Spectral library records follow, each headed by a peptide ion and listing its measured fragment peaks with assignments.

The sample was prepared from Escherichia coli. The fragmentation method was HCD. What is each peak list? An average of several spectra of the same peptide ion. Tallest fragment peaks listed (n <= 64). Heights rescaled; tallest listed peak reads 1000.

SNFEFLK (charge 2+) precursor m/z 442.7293
86.097; 1000 = immonium L/I
147.113; 588 = y1
120.081; 529 = immonium F
129.102; 388 = y1-18
72.081; 359
130.087; 327 = y1-17
202.082; 327 = b2
70.066; 279
84.081; 265 = immonium K-17
260.197; 262 = y2
157.061; 256
407.266; 249 = y3
136.076; 235
173.128; 222
683.377; 198 = y5
185.056; 187 = b2-17
201.123; 172
183.149; 170
175.119; 170
115.051; 167
110.072; 153
304.129; 150
424.187; 146 = int. FEF
84.045; 110 = immonium E-18
185.165; 108
536.308; 108 = y4
233.165; 101 = int. FL-28
102.055; 100 = immonium E
174.087; 86 = a2
74.061; 84
187.144; 80
143.118; 78
249.123; 77
211.144; 76
213.160; 69
780.392; 69 = y6-17
167.045; 69
101.071; 69
433.172; 68
87.056; 66 = immonium N
199.181; 62
461.167; 60 = b4-17
171.149; 58
215.139; 56
157.134; 55
374.134; 53
518.298; 53 = y4-18
382.186; 51
197.129; 48
105.066; 45
261.160; 41 = int. FL
104.053; 40
332.124; 39 = b3-17
242.186; 38 = y2-18
159.092; 38
185.129; 33
245.093; 33
262.118; 32 = int. NF
129.066; 32
157.097; 31
278.121; 31
171.113; 29
234.124; 29 = int. NF-28
158.092; 27
P(correct): 0.99

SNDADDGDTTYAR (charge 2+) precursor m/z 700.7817
175.119; 1000 = y1
288.203; 665
611.316; 548 = y5
317.109; 527 = b3
202.083; 519 = b2
783.364; 493 = y7
487.289; 472
1013.417; 438 = y9
898.389; 421 = y8
300.083; 319 = b3-17
414.198; 316
271.177; 292
684.370; 287
157.061; 269
1084.454; 257 = y10
158.093; 225 = y1-17
1199.481; 205 = y11
442.230; 200
301.115; 197 = int. NDA
285.156; 192
343.126; 179
230.113; 179
185.056; 161 = b2-17
244.094; 161
313.187; 155
115.050; 151
510.269; 150 = y4
571.286; 147
147.113; 147
409.218; 144 = y3
683.391; 143
397.171; 140
246.157; 139 = y2
228.135; 138
230.078; 134 = int. ND
516.233; 131
110.072; 129
457.241; 127
129.103; 127
270.146; 124
174.087; 123 = a2
260.198; 119
325.116; 115
159.077; 106
341.182; 97
682.286; 95
301.141; 95
258.110; 93
726.347; 85 = y6
373.174; 84
244.130; 84
167.046; 83
357.185; 81
252.135; 78
386.205; 76
229.131; 76 = y2-17
369.178; 74
439.231; 74
171.150; 72
299.101; 72 = b3-18
371.121; 71 = b4-17
382.210; 71
136.076; 71 = immonium Y
392.196; 70
P(correct): 0.99

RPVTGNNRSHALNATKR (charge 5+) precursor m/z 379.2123
254.161; 1000 = b2
353.229; 853 = b3
589.342; 736 = y5
480.259; 640 = y13(3+)
175.119; 639 = y1
329.193; 431
513.942; 378 = y14(3+)
702.427; 349 = y6
143.118; 288
369.176; 273
319.660; 240
448.250; 229 = b8(2+)
475.301; 222 = y4
449.236; 212
773.464; 207 = y7
463.250; 196
430.229; 196
303.214; 195 = y2
232.140; 184
474.586; 183
325.235; 182 = a3
165.100; 181
404.262; 180 = y3
195.113; 173
355.179; 170
385.716; 170
387.236; 169 = y7(2+)
461.252; 168 = y12(3+)
333.658; 166
364.533; 163
508.270; 152
375.812; 141 = prec-17(5+)
434.230; 141
572.317; 136 = y5-17
467.251; 129
419.701; 128
157.133; 116
384.182; 114
529.781; 114
375.613; 107 = prec-18(5+)
335.219; 96 = b3-18
307.224; 91
473.253; 91 = b13(3+)
560.294; 89 = b10(2+)
719.887; 85 = y13(2+)
351.718; 79 = y6(2+)
163.121; 75
595.812; 72 = b11(2+)
405.703; 71
295.175; 68 = y5(2+)
237.135; 64 = b2-17
157.108; 57 = y1-18
P(correct): 0.99